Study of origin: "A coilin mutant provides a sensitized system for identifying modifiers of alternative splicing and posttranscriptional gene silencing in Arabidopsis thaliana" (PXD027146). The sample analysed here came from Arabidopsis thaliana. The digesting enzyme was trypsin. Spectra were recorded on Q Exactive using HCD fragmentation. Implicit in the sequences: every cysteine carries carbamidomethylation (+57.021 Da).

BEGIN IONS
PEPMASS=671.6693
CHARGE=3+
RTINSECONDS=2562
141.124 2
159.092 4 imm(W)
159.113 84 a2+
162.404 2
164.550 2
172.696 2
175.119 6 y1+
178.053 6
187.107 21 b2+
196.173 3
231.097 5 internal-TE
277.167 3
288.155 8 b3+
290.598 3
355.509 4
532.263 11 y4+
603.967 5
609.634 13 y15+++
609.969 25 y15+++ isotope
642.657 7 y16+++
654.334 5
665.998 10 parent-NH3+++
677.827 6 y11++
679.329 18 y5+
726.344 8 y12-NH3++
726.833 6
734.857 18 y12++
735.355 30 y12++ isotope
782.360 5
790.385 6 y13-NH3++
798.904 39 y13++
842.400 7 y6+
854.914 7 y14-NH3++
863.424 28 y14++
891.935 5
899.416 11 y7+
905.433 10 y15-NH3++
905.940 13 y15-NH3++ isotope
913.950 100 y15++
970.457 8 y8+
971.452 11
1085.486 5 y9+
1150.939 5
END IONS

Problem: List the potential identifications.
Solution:
  SVTEKNLRDAGYFGWNR (prob. 99%)